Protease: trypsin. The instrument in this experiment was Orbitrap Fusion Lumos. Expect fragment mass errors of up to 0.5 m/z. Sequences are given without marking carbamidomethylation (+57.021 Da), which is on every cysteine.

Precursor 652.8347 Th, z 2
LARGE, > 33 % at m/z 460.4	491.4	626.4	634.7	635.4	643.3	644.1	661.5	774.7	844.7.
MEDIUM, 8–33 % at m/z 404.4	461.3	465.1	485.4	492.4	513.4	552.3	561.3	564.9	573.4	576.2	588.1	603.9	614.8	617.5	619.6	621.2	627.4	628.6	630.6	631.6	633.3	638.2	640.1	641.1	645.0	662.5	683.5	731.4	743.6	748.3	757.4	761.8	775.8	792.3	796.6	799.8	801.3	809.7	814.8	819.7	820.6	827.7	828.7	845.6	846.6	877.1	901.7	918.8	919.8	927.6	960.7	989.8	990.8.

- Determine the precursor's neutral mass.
  1303.655 Da, calculated as (m/z − 1.00728) × 2.

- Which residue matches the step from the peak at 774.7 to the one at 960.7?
  Difference 186.0, in line with tryptophan (W) (residue mass 186.1).

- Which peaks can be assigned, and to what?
  y4 404.4 | y5 +S 491.4 | y7 +GI 661.5 | y8 +L 774.7 | y9 +W 960.7 | b9 901.7 | b5-H2O 513.4 | b6-H2O 626.4 | b7-H2O 683.5 | b8-H2O 796.6 | precursor-H2O++ 644.1 | b6-H2O 13C 627.4 | y7 13C 662.5 | y8 13C 775.8

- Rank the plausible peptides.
  EGGTWLGISATGR [0.99]

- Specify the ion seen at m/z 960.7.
  m/z 960.7 represents y9, namely the last 9 residues (WLGISATGR), charge 1+.

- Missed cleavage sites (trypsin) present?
  No missed cleavages.

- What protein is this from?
  Uncharacterized protein (SELMODRAFT_165537, D8QV32), residues 51 to 63 (other genes whose proteins hold it: 1).

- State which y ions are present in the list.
  y4, y5, y7, y8 and y9.